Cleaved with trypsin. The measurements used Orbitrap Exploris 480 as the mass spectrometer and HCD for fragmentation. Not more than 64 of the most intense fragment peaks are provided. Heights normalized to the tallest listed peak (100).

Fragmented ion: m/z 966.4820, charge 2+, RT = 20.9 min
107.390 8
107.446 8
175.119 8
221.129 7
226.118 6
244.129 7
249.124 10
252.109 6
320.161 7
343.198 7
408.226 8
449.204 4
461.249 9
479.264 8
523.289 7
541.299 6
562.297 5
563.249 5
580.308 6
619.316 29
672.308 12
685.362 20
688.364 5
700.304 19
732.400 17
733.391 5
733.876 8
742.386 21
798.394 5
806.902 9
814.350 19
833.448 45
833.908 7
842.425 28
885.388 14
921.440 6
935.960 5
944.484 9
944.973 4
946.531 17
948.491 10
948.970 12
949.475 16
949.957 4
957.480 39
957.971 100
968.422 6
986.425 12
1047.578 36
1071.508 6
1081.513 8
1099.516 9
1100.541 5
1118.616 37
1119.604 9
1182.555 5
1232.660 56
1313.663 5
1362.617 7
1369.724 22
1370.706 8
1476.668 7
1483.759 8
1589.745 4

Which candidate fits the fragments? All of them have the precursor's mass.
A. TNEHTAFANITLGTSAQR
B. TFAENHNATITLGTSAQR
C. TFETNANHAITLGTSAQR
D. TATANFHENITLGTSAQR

TFAENHNATITLGTSAQR, listed as B. Matched fragment ions of the b and y series: 10 for A, 26 for B, 12 for C and 10 for D.

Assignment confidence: 99%
Matched peaks:
175.119	y1
461.249	y4
562.297	y5
619.316	y6
732.400	y7
833.448	y8
946.531	y9
1047.578	y10
1118.616	y11
1232.660	y12
1369.724	y13
685.362	y13^2+
1483.759	y14
742.386	y14^2+
806.902	y15^2+
842.425	y16^2+
249.124	b2
320.161	b3
449.204	b4
563.249	b5
700.304	b6
814.350	b7
885.388	b8
986.425	b9
1099.516	b10
1313.663	b12
733.876	y14-NH3^2+
798.394	y15-NH3^2+
833.908	y16-NH3^2+
968.422	b9-H2O
1081.513	b10-H2O
1182.555	b11-H2O
221.129	a2
672.308	a6
957.480	precursor-H2O^2+
957.971	precursor-NH3^2+
252.109	int. NH